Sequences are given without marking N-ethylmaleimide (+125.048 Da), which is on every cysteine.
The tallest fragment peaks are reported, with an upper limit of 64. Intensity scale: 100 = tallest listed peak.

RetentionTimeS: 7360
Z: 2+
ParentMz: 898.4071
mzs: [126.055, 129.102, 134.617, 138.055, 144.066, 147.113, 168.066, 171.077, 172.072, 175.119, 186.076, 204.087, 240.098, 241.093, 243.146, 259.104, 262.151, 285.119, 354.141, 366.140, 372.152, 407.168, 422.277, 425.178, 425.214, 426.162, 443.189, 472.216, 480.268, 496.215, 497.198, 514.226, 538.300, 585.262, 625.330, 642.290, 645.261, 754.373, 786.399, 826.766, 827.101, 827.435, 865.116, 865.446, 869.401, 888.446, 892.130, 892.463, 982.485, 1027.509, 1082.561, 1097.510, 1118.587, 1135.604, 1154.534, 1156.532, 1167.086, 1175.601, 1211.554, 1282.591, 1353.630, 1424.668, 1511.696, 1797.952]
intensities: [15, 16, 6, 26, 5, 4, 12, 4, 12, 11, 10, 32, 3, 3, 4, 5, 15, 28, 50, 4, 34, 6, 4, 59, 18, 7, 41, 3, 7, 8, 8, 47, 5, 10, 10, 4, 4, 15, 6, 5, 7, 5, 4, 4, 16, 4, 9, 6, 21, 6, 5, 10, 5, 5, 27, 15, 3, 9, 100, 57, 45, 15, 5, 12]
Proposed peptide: [Acetyl]-AGNSAAAGGDIDESLYSR (confidence 99%)
Mods: acetylation on the N-terminus
Monoisotopic mass: 1794.8020 Da
Share of listed intensity explained: 72%
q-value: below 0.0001
Protein: E1 ubiquitin-activating enzyme (Uba1, Q8T0L3)
Taxon: Drosophila melanogaster
Precursor neutral mass: 1794.800 Da
Order not fixed by the main ion series: A1-G2
Marked peaks: y1 = 175.119 | y2 = 262.151 | y3 = 425.214 | y4 = 538.300 | y5 = 625.330 | y6 = 754.373 | y7 = 869.401 | y8 = 982.485 | y9 = 1097.510 | y10 = 1154.534 | y11 = 1211.554 | y12 = 1282.591 | y13 = 1353.630 | y14 = 1424.668 | y15 = 1511.696 | b2 = 171.077 | b3 = 285.119 | b4 = 372.152 | b5 = 443.189 | b6 = 514.226 | b7 = 585.262 | b8 = 642.290 | b4-H2O = 354.141 | b5-H2O = 425.178 | b5-NH3 = 426.162 | b6-H2O = 496.215 | b6-NH3 = 497.198 | int GN = 172.072 | int GNS-H2O = 241.093 | int GNS = 259.104

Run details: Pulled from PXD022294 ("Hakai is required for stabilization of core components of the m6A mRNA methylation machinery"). The biological source of the sample is Drosophila melanogaster. Recorded for this sample: strain: S2R+; material: cells; genotype: control knockdown (lacZ dsRNA). Peptides were produced with trypsin as the protease. Instrument: Q Exactive Plus; fragmentation: HCD.